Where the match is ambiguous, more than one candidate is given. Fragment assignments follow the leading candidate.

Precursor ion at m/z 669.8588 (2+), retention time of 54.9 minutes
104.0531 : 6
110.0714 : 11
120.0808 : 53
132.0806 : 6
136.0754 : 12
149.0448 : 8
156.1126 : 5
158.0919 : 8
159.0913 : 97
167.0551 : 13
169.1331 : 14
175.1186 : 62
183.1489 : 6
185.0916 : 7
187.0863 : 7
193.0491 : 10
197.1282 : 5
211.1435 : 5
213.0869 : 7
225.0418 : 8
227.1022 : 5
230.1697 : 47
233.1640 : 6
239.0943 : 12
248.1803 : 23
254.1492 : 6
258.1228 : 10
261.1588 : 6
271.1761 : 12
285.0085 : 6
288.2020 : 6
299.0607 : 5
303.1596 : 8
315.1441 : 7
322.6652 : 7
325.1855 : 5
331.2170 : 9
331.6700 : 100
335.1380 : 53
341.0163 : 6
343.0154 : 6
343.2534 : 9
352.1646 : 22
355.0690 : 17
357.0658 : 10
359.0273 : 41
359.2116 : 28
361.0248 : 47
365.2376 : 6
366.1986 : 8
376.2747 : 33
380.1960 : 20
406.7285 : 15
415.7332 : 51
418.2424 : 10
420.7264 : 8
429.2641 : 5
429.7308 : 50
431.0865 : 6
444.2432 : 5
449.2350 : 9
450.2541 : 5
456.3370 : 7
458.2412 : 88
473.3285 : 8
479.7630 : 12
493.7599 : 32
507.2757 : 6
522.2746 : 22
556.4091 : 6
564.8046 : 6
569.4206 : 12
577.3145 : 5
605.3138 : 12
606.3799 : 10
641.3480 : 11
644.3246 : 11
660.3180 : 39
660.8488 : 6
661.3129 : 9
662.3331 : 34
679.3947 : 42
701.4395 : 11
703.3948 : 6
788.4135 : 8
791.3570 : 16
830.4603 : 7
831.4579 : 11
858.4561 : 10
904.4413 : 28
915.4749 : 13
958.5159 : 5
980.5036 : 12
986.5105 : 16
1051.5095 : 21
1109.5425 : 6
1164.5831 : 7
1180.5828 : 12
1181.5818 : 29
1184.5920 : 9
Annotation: imm M = 104.0531, imm F = 120.0808, y1-17 = 158.0919, imm W = 159.0913, y1 = 175.1186, tag ion = 230.1697, y2-17 = 271.1761, y2 = 288.2020, a1 = 331.2170, b1 = 359.2116, y3-17 = 418.2424, b3 = 660.3180, precursor-18^2+ = 660.8488, y5 = 679.3947, b4 = 791.3570, b5 = 904.4413, y7 = 980.5036, b6 = 1051.5095, b7 = 1164.5831
Candidate: [+229.1629]-EWDMLFLR
Certainty: very high
Mods: a TMT 6/10/11-plex tag on the N-terminus; Error: +1.9 ppm; Cleavages seen: 6 of 7; Observed mass: 1337.703 Da; Order not shown by the fragments: W2-D3

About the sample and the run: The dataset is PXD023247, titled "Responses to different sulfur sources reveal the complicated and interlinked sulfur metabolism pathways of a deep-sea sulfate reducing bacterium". Sample from Oceanidesulfovibrio marinus. Recorded for this sample: run type: fraction series; strain: CS1; material: cells. Digestion: trypsin. Precursors were fragmented using HCD; instrument: Q Exactive Plus.